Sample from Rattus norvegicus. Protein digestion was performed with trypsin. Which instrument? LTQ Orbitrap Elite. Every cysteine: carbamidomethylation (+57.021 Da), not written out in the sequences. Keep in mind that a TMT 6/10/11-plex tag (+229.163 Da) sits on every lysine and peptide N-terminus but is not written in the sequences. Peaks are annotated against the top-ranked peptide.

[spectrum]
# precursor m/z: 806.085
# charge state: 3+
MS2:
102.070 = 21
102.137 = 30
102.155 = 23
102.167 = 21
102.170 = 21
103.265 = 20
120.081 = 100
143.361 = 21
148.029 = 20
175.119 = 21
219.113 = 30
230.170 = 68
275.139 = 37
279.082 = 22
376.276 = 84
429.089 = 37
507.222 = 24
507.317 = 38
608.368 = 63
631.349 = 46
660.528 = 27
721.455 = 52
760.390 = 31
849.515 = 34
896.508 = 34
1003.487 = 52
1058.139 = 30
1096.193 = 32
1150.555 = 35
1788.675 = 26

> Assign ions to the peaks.
120.08  Imm-F
376.28  y1+
608.37  y3+
1003.49  b6+
721.46  y4+
631.35  b3+
507.32  y2+
1150.56  b7+
849.52  y5+
760.39  b4+
219.11  int(AF)

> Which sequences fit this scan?
1) CIQEQDFQAFAQLTMK, 0.99

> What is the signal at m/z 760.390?
The ion b4+ gives the peak at m/z 760.390; it corresponds to the first 4 residues (CIQE), charge 1+.

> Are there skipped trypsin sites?
No missed cleavages.

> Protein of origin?
Diphosphomevalonate decarboxylase (Mvd, Q62967), residues 244 to 259.

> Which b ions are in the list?
b3, b4, b6 and b7.